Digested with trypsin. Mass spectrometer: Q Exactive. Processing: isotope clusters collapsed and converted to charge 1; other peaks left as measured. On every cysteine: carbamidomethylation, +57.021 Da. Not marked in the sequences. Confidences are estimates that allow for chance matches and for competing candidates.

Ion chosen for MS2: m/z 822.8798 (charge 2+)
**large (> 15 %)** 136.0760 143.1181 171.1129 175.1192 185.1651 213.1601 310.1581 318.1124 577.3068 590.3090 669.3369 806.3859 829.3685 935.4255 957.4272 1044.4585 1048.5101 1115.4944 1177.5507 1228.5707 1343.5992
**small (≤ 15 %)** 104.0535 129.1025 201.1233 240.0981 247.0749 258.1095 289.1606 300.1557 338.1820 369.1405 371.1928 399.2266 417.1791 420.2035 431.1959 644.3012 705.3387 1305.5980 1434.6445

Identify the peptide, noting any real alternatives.
- VAMDLASQCPAYYR - confident

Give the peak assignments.
imm. M 104.0535; imm. Y 136.0760; a2 143.1181; b2 171.1129; y1 175.1192; internal MD 247.0749; internal DLA 300.1557; internal AMD 318.1124; y2 338.1820; b4 417.1791; internal AMDL 431.1959; y5 669.3369; y6 829.3685; y7 957.4272; y8 1044.4585; y9 1115.4944; y10 1228.5707; y11 1343.5992

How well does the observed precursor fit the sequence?
The calculated value is m/z 822.8791, and the resulting error is +0.9 ppm.

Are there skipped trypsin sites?
No, none.

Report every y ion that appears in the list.
y1, y2, y5, y6, y7, y8, y9, y10 and y11.